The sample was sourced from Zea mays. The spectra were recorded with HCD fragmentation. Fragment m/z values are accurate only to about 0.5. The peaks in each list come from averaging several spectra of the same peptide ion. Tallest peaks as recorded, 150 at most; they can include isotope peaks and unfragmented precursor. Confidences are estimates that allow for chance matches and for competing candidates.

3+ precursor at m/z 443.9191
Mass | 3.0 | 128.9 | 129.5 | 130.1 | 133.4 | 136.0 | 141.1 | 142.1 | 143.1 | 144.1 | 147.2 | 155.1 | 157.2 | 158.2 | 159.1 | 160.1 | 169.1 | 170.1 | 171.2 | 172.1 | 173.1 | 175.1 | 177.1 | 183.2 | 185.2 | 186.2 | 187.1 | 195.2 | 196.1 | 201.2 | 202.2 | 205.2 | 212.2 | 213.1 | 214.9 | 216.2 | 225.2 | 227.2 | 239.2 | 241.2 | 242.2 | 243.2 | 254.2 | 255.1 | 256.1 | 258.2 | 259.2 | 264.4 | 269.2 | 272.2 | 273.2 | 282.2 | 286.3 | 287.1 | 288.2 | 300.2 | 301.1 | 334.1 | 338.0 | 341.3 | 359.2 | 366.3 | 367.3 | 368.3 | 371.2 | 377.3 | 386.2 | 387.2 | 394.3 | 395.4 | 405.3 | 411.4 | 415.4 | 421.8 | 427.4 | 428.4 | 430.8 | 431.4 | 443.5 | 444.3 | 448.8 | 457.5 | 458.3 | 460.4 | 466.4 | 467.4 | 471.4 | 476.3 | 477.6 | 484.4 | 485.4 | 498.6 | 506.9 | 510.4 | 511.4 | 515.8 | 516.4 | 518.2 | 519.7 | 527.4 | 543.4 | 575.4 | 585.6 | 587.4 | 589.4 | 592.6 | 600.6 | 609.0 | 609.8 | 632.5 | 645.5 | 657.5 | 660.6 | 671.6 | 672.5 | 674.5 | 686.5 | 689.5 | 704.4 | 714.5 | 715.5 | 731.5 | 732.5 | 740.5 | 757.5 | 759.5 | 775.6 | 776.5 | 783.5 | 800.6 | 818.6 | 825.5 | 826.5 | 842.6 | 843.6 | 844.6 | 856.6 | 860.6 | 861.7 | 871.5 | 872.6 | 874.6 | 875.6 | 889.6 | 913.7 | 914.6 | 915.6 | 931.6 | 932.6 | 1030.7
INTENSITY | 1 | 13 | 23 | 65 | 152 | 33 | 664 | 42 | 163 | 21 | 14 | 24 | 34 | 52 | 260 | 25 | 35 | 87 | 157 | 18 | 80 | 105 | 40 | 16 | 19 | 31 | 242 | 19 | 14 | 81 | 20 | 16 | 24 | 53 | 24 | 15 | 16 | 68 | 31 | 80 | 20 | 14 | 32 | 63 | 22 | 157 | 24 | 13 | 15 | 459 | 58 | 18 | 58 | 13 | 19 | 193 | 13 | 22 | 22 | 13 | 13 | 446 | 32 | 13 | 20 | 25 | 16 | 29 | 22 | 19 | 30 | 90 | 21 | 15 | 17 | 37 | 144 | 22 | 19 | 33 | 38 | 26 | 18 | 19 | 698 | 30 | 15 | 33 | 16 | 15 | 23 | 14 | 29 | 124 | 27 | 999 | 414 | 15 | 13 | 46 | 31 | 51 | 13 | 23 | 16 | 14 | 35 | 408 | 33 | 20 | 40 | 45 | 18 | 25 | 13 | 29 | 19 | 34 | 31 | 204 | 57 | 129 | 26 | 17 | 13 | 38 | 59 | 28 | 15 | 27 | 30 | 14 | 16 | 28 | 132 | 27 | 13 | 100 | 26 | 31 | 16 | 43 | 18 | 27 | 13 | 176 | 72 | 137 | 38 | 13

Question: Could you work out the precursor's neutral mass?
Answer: The expression (m/z − 1.00728) × 3 evaluates to 1328.735 Da.

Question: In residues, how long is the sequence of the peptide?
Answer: 11 residues.

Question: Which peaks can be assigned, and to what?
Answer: 175.1 = y1, 272.2 = y2, 428.4 = y3, 527.4 = y4, 674.5 = y5, 731.5 = y6, 366.3 = y6^2, 860.6 = y7, 430.8 = y7^2, 931.6 = y8, 466.4 = y8^2, 515.8 = y9^2, 609.0 = y10^2, 157.2 = y1-18, 158.2 = y1-17, 254.2 = y2-18, 411.4 = y3-17, 510.4 = y4-17, 714.5 = y6-17, 914.6 = y8-17, 300.2 = b2 or b5^2, 159.1 = Imm-W, 511.4 = y4-17 iso1, 715.5 = y6-17 iso1, 732.5 = y6 iso1, 861.7 = y7 iso1, 915.6 = y8-17 iso1, 932.6 = y8 iso1

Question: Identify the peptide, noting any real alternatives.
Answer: LWVAEGFVRPR (confident, 99%)

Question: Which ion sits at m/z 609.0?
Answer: m/z 609.0 represents y10^2, namely the last 10 residues (WVAEGFVRPR), charge 2+.

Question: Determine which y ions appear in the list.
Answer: y1, y2, y3, y4, y5, y6, y7, y8, y9 and y10.